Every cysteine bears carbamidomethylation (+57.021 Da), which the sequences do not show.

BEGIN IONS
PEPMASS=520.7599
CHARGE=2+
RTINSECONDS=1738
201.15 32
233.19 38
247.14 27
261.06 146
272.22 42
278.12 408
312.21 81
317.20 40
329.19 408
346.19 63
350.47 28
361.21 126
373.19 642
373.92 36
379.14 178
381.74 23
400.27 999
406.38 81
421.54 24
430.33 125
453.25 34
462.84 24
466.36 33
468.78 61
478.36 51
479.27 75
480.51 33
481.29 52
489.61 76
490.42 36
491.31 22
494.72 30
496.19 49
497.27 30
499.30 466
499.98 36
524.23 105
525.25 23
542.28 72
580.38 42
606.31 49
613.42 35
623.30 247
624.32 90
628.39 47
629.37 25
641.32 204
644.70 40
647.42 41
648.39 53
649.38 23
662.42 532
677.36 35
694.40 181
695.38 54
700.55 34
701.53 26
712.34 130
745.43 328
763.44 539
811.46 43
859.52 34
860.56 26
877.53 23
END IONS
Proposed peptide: YNTYVAPGR
How sure: 0.99
Mods: none
Explained intensity: 65%
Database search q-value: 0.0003
Order taken from the database: P7-R9
Ion assignments:
261.06: b2-NH3
278.12: b2
312.21: y3-NH3
329.19: y3
361.21: b3-H2O
379.14: b3
400.27: y4
430.33: y8-H2O^2
481.29: y5-H2O
499.30: y5
524.23: b4-H2O
542.28: b4
623.30: b5-H2O
641.32: b5
662.42: y6
694.40: b6-H2O
712.34: b6
763.44: y7
859.52: y8-H2O
877.53: y8

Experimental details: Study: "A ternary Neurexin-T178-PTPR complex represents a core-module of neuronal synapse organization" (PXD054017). Species in the dataset: Mus musculus and Rattus norvegicus. Recorded for this sample: material: brain membrane fraction; treatment: affinity purification with anti-NRX1A; method: Orbitrap Elite, CID top10. Proteins were digested with trypsin. Which fragmentation method? CID. Low-resolution MS/MS; allow 0.5 m/z on fragment masses.